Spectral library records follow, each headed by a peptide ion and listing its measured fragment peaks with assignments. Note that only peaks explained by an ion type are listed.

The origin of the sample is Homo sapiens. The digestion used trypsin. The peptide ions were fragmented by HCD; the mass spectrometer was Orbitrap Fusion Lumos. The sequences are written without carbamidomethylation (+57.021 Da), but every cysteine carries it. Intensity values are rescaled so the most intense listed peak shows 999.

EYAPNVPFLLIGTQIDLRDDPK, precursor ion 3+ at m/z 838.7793
120.080 <28> <imm F>
129.102 <61> <y1-H2O>
136.075 <64> <imm Y>
147.113 <46> <y1>
226.155 <86> <y2-H2O>
244.165 <999> <y2>
265.118 <435> <a2>
275.103 <158> <b2-H2O>
283.140 <64> <int APN>
293.113 <273> <b2>
311.171 <358> <int PNV>
346.139 <49> <b3-H2O>
358.212 <147> <int PFL>
359.191 <23> <y3>
364.150 <49> <b3>
382.208 <68> <int APNV>
471.297 <139> <int PFLL>
500.247 <52> <int DLRD>
555.293 <21> <int PNVPF>
557.236 <29> <b5-H2O>
584.380 <58> <int PFLLI>
630.323 <19> <y5>
646.317 <19> <a6>
656.303 <83> <b6-H2O>
668.378 <33> <int PNVPFL>
674.313 <29> <b6>
685.866 <28> <y12^2>
743.405 <98> <y6>
858.431 <34> <y7>
921.012 <265> <y16^2>
970.544 <52> <y17^2>
971.048 <109> <y17^2+i>
1014.484 <103> <b9-NH3>
1076.094 <69> <y19^2>
1127.568 <64> <b10-NH3>
1128.571 <71> <b10-NH3+i>
1200.622 <35> <y10>
1201.624 <46> <y10+i>
1239.629 <22> <y11-H2O>
1257.643 <226> <y11>
1370.726 <103> <y12>
1371.729 <129> <y12+i>
1483.816 <75> <y13>
1484.813 <87> <y13+i>
1841.014 <44> <y16>
Probability correct: 99%

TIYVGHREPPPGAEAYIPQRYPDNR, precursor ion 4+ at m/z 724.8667
136.076 <113> <imm Y>
175.118 <65> <y1>
187.144 <716> <a2>
215.139 <263> <b2>
272.134 <37> <y2-NH3>
289.162 <461> <y2>
378.202 <144> <b3>
478.750 <33> <b8^2>
514.749 <37> <y8-NH3^2>
523.263 <43> <y8^2>
527.277 <179> <b9^2>
575.802 <61> <b10^2>
582.956 <58> <y15^3>
615.307 <131> <y16^3>
647.658 <122> <y17^3>
661.334 <44> <y10^2>
671.336 <124> <y23^4>
671.585 <219> <y23^4+i>
696.854 <130> <y11^2>
720.616 <39> <precursor-NH3^4>
720.864 <30> <precursor-NH3^4+i>
742.705 <47> <y19^3>
743.041 <80> <y19^3+i>
752.885 <27> <b14^2>
757.363 <45> <int PQRYPD>
761.374 <48> <y12^2>
788.394 <131> <b15^2>
796.892 <40> <y13^2>
807.398 <398> <y21^3>
825.404 <105> <y14^2>
840.422 <348> <y22^3>
870.101 <46> <b23^3>
870.435 <98> <b23^3+i>
873.931 <415> <y15^2>
894.776 <999> <y23^3>
922.456 <160> <y16^2>
956.494 <142> <b8>
970.983 <120> <y17^2>
1028.492 <55> <y8-NH3>
1053.545 <32> <b9>
Probability correct: 99%

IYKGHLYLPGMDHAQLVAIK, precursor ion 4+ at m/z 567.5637
110.071 <98> <imm H>
129.102 <177> <y1-H2O>
130.086 <117> <y1-NH3>
136.075 <284> <imm Y>
147.112 <219> <y1>
195.087 <47> <int GH>
249.159 <345> <a2>
260.196 <84> <y2>
277.154 <121> <b2>
331.233 <76> <y3>
356.710 <48> <b6^2>
401.148 <105> <int PGMD>
427.232 <196> <y12^3>
430.303 <51> <y4>
436.266 <50> <int KGHL>
438.242 <175> <b7^2>
440.273 <71> <y8^2>
494.784 <155> <b8^2>
527.300 <46> <int HLYL>
571.335 <53> <a5>
591.818 <101> <y11^2>
599.330 <211> <b5>
631.341 <45> <y12-H2O^2>
631.838 <45> <y12-H2O^2+i>
640.344 <999> <y12^2>
664.367 <251> <y18^3>
664.702 <364> <y18^3+i>
671.444 <51> <y6>
687.878 <37> <y13-H2O^2>
696.886 <122> <y13^2>
697.387 <131> <y13^2+i>
712.414 <256> <b6>
718.722 <272> <y19^3>
719.056 <468> <y19^3+i>
742.481 <114> <y7>
778.418 <75> <y14^2>
834.959 <46> <y15^2>
835.463 <78> <y15^2+i>
862.932 <45> <b15^2>
863.435 <82> <b15^2+i>
875.476 <249> <b7>
879.540 <75> <y8>
919.473 <41> <b16^2>
919.973 <58> <b16^2+i>
932.003 <44> <y17^2>
932.500 <62> <y17^2+i>
988.562 <99> <b8>
994.565 <47> <y9>
1004.525 <62> <b18^2>
1279.677 <65> <y12>
Probability correct: 99%

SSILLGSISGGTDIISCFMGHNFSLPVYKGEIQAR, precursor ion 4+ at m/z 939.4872
120.081 <164> <imm F>
240.134 <144> <int LGS-H2O>
258.144 <194> <int LGS>
270.144 <877> <b3-H2O>
288.155 <852> <b3>
345.176 <123> <int GSIS>
353.182 <114> <int EIQ-H2O>
371.192 <150> <int EIQ>
373.245 <143> <a4>
383.228 <219> <b4-H2O>
401.239 <870> <b4>
486.328 <164> <a5>
496.313 <188> <b5-H2O>
514.322 <205> <b5>
571.349 <182> <b6>
580.824 <515> <y10^2>
640.367 <181> <b7-H2O>
673.362 <319> <y6>
801.456 <189> <y7>
908.479 <152> <y16^2>
908.976 <201> <y16^2+i>
964.517 <263> <y8>
966.475 <197> <y26^3>
966.805 <433> <y26^3+i>
974.004 <121> <y17^2>
974.502 <162> <y17^2+i>
995.483 <427> <y27^3>
995.816 <999> <y27^3+i>
1033.176 <134> <y28^3>
1047.523 <176> <y18^2>
1081.195 <204> <y30^3>
1081.527 <733> <y30^3+i>
1127.546 <144> <y19^2>
1160.638 <935> <y10>
1171.061 <761> <y20^2>
1227.600 <530> <y21^2>
1228.105 <879> <y21^2+i>
1273.724 <120> <y11>
1341.658 <175> <y23^2>
1342.160 <345> <y23^2+i>
1360.755 <107> <y12>
1449.199 <171> <y26^2>
1492.713 <373> <y27^2>
1507.811 <123> <y13>
Probability correct: 90%

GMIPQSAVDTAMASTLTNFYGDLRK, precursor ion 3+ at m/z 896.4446
120.080 <240> <imm F>
129.102 <391> <y1-H2O>
136.075 <155> <imm Y>
147.113 <153> <y1>
161.074 <238> <a2>
189.069 <375> <b2>
384.188 <124> <int PQSA>
416.297 <253> <y3>
483.256 <125> <int PQSAV>
588.348 <224> <y5>
598.281 <146> <int PQSAVD>
751.410 <352> <y6>
796.062 <499> <y22^3>
808.907 <127> <y14^2>
882.396 <476> <b9-NH3>
952.462 <161> <y17^2>
952.965 <211> <y17^2+i>
1001.996 <136> <y18^2>
1002.506 <241> <y18^2+i>
1012.521 <317> <y8>
1037.515 <323> <y19^2>
1081.031 <768> <y20^2>
1113.565 <401> <y9>
1184.571 <139> <y22-H2O^2>
1193.590 <582> <y22^2>
1194.090 <999> <y22^2+i>
1226.659 <156> <y10>
1414.718 <260> <y12>
1485.761 <139> <y13>
1616.798 <415> <y14>
Probability correct: 99%